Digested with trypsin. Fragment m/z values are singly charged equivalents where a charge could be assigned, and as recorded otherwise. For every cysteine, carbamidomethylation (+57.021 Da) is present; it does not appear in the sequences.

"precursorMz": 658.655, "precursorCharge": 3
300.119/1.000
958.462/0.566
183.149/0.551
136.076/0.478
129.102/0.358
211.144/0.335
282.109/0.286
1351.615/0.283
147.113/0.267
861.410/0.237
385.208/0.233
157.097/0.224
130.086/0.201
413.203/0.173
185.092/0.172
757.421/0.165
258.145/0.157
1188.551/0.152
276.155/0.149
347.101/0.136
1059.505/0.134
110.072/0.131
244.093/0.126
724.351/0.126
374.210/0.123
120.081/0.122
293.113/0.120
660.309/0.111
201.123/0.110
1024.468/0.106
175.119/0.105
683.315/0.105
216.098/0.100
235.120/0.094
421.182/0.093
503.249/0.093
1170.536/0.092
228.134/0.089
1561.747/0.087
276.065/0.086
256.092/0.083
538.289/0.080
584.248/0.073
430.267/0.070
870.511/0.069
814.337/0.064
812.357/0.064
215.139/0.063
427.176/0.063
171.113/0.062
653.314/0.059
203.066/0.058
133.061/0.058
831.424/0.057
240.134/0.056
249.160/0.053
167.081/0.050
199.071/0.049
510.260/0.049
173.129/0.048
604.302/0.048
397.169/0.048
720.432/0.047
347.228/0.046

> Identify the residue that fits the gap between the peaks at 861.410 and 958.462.
That is a gap of 97.052, so it matches proline (P) (residue mass 97.053).

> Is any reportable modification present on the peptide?
No.

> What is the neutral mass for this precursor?
1972.943 Da [(m/z − 1.00728) × 3].

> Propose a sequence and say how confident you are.
PSDLPIYETPHADYVEK
Certainty: very high, 99%

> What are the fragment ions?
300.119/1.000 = b3
958.462/0.566 = y8
183.149/0.551 = internal LP-CO
136.076/0.478 = Y immonium
129.102/0.358 = y1-H2O
211.144/0.335 = internal LP
282.109/0.286 = b3-H2O
1351.615/0.283 = y11
147.113/0.267 = y1
861.410/0.237 = y7
385.208/0.233 = a4
157.097/0.224 = a2
130.086/0.201 = y1-NH3
413.203/0.173 = b4
185.092/0.172 = b2
757.421/0.165 = ?
258.145/0.157 = y2-H2O
1188.551/0.152 = y10
276.155/0.149 = y2
347.101/0.136 = ?
1059.505/0.134 = y9
110.072/0.131 = H immonium
244.093/0.126 = ?
724.351/0.126 = y6
374.210/0.123 = internal PIY
120.081/0.122 = ?
293.113/0.120 = internal YE
660.309/0.111 = ?
201.123/0.110 = ?
1024.468/0.106 = ?
175.119/0.105 = ?
683.315/0.105 = internal PHADYV
216.098/0.100 = ?
235.120/0.094 = internal PH
421.182/0.093 = internal PHAD
503.249/0.093 = internal PIYE
1170.536/0.092 = y10-H2O
228.134/0.089 = ?
1561.747/0.087 = y13
276.065/0.086 = ?
256.092/0.083 = ?
538.289/0.080 = y4
584.248/0.073 = internal PHADY
430.267/0.070 = ?
870.511/0.069 = ?
814.337/0.064 = ?
812.357/0.064 = ?
215.139/0.063 = ?
427.176/0.063 = ?
171.113/0.062 = ?
653.314/0.059 = y5
203.066/0.058 = internal SD
133.061/0.058 = ?
831.424/0.057 = ?
240.134/0.056 = ?
249.160/0.053 = ?
167.081/0.050 = b2-H2O
199.071/0.049 = ?
510.260/0.049 = b5
173.129/0.048 = ?
604.302/0.048 = ?
397.169/0.048 = ?
720.432/0.047 = ?
347.228/0.046 = ?

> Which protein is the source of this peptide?
MICOS complex subunit (LOC118262378, A0A9R0DUS8, Spodoptera frugiperda), residues 40 to 56 (shared; other genes: 1).

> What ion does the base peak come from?
m/z 300.119: b3, the first 3 residues (PSD), charge 1+.

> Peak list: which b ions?
b2, b3, b4 and b5.

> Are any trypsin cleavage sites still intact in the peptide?
Zero missed sites.